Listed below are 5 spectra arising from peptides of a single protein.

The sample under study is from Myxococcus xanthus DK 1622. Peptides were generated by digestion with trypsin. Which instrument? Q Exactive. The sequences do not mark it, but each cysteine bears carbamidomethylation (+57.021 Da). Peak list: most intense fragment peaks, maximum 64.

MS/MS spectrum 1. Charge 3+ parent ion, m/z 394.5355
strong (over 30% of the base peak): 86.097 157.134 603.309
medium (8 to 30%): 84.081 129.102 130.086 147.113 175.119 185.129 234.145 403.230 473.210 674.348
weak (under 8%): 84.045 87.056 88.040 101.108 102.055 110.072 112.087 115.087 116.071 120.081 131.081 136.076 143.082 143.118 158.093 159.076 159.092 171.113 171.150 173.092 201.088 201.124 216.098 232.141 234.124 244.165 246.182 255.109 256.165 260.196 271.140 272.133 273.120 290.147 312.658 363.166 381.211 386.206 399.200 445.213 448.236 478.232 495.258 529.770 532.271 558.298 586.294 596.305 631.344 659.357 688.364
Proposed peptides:
1. DRSNLTNFSK (very strong, 99%)
Peak annotations: K-NH3 immonium 84.081, L/I immonium 86.097, N immonium 87.056, a1 88.040, K immonium 101.108, R-NH3 immonium 112.087, F immonium 120.081, y1-H2O 129.102, y1-NH3 130.086, y1 147.113, y2 234.145, b2-NH3 255.109, b2 272.133, y5-NH3²⁺ 290.147, int TNF 363.166, y3 381.211, a4 445.213, b4 473.210, y4-NH3 478.232, y4 495.258, a5 558.298, b5 586.294, y5 596.305

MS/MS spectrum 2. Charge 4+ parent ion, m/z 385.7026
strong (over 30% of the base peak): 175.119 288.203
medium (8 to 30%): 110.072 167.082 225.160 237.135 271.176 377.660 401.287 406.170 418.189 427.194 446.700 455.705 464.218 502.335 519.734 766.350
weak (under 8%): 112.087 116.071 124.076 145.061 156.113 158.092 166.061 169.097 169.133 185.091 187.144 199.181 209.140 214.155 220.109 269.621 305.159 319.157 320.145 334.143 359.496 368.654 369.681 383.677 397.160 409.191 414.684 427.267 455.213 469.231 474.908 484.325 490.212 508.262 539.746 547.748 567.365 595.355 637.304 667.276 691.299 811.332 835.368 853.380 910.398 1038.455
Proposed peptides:
1. VHRDEESGQTIIR (very strong, 99%)
Peak annotations: H immonium 110.072, R-NH3 immonium 112.087, int SG 145.061, y1-NH3 158.092, y1 175.119, a2 209.140, b2 237.135, y2-NH3 271.176, y2 288.203, b5²⁺ 319.157, b6²⁺ 383.677, y3 401.287, int HRD 409.191, b7-H2O²⁺ 418.189, b7²⁺ 427.194, b8-H2O²⁺ 446.700, b8²⁺ 455.705, y4-H2O 484.325, y4 502.335, b4 508.262, b9²⁺ 519.734, b5 637.304, b6 766.350, b7-H2O 835.368, b7 853.380, b8 910.398, b9 1038.455

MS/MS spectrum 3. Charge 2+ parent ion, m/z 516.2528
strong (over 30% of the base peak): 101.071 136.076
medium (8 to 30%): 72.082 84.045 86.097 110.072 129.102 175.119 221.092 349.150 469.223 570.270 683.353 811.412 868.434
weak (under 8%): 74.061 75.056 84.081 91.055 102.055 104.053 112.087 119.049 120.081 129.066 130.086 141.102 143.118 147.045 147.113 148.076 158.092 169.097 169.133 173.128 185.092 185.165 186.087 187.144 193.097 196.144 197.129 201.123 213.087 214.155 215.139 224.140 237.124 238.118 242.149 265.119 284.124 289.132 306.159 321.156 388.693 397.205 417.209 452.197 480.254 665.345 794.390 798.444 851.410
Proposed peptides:
1. YGQLTYMR (very strong, 99%)
Peak annotations: T immonium 74.061, Q-NH3 immonium 84.045, L/I immonium 86.097, Q immonium 101.071, M immonium 104.053, R-NH3 immonium 112.087, Y immonium 136.076, y1-NH3 158.092, y1 175.119, int GQ 186.087, int LT-CO 187.144, a2 193.097, int LT-H2O 197.129, int QL-CO 214.155, int LT 215.139, b2 221.092, int TY-CO 237.124, int QL 242.149, int TY 265.119, y2-NH3 289.132, y2 306.159, a3 321.156, b3 349.150, y6-H2O²⁺ 397.205, y3-NH3 452.197, y3 469.223, y4 570.270, y5-H2O 665.345, y5 683.353, y6-NH3 794.390, y6 811.412, y7-NH3 851.410, y7 868.434

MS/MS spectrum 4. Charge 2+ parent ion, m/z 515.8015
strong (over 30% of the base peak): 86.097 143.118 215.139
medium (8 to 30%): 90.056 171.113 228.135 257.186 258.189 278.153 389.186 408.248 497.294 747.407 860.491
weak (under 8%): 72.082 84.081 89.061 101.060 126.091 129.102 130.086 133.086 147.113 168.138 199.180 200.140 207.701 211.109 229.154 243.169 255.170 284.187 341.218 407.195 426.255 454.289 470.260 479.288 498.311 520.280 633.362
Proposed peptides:
1. GLINLIEMK (very strong, 99%)
Peak annotations: K-NH3 immonium 84.081, L/I immonium 86.097, y1-H2O 129.102, y1-NH3 130.086, a2 143.118, y1 147.113, b2 171.113, int IN-CO 200.140, int IN 228.135, y2 278.153, int LIN 341.218, y3-H2O 389.186, y3 407.195, int NLIE 470.260, y4 520.280, y5 633.362, y6 747.407, y7 860.491

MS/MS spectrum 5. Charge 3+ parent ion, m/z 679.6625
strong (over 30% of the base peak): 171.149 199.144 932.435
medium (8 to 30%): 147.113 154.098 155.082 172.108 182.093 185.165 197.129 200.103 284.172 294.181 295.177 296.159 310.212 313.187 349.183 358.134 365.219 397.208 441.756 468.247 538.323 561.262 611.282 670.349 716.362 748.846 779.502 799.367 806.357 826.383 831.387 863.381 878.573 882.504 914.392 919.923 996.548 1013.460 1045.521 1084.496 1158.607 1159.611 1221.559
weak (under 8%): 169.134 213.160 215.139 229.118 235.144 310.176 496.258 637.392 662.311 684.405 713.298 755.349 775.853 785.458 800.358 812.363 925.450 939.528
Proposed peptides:
1. VVINDGAFHAVDSSEMAFK (very strong, 99%)
Peak annotations: y1 147.113, a2 171.149, int VI-CO 185.165, b2 199.144, int VI 213.160, y2 294.181, int NDGA 358.134, y3 365.219, y4 496.258, y11²⁺ 611.282, y14²⁺ 748.846, y7 799.367, y15²⁺ 806.357, y16²⁺ 863.381, y8 914.392, y17²⁺ 919.923, y9 1013.460, y10 1084.496, y11 1221.559
Likely interfering peptide: KLPVIVEVYGGPTTTVVHK (3+), giving y2 284.172, y6 684.405, b7 779.502, b8 878.573, y8 882.504, y9 939.528, y10 996.548, y11 1159.611

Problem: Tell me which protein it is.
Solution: Elongation factor G 1 (fusA1, Q1D9P5).

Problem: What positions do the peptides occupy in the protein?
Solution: GLINLIEMK (177-185), YGQLTYMR (323-330), DRSNLTNFSK (416-425), VHRDEESGQTIIR (439-451), VVINDGAFHAVDSSEMAFK (566-584).

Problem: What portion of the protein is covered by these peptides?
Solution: In residues: 59 of 704, or 8%.